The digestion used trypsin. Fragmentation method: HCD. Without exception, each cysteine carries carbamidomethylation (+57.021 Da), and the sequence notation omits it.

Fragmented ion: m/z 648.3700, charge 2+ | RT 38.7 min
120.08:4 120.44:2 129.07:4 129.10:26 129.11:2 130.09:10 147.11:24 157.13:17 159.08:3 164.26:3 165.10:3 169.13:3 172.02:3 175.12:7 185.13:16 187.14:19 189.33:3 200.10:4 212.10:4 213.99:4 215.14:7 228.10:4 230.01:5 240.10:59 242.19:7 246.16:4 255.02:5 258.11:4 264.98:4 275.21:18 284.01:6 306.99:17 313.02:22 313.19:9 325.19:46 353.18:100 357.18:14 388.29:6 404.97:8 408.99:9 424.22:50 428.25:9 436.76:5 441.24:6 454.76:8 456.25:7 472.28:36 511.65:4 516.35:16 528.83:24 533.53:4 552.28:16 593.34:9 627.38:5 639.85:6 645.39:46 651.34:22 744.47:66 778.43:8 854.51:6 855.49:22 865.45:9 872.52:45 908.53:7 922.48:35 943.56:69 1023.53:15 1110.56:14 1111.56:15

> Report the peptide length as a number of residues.
A total of 11 residues.

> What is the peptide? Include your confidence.
(pyro)-QQIAQVEQLKK
Posterior probability: 99%

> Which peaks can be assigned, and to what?
353.18 is b3; 943.56 is y8; 744.47 is y6; 240.10 is b2; 424.22 is b4; 325.19 is a3; 645.39 is y5; 872.52 is y7; 472.28 is y8++; 129.10 is y1-H2O; 147.11 is y1; 528.83 is y9++; 855.49 is y7-NH3; 651.34 is b6; 275.21 is y2; 157.13 is internal-IA-CO; 185.13 is internal-IA; 552.28 is b5; 516.35 is y4; 357.18 is internal-QVE; 130.09 is y1-NH3; 428.25 is y7-NH3++; 313.19 is internal-QIA; 242.19 is internal-LK; 854.51 is y7-H2O; 388.29 is y3; 441.24 is internal-QIAQ; 639.85 is precursor-NH3++; 627.38 is y5-H2O; 436.76 is y7++; 200.10 is internal-AQ; 212.10 is a2; 258.11 is internal-EQ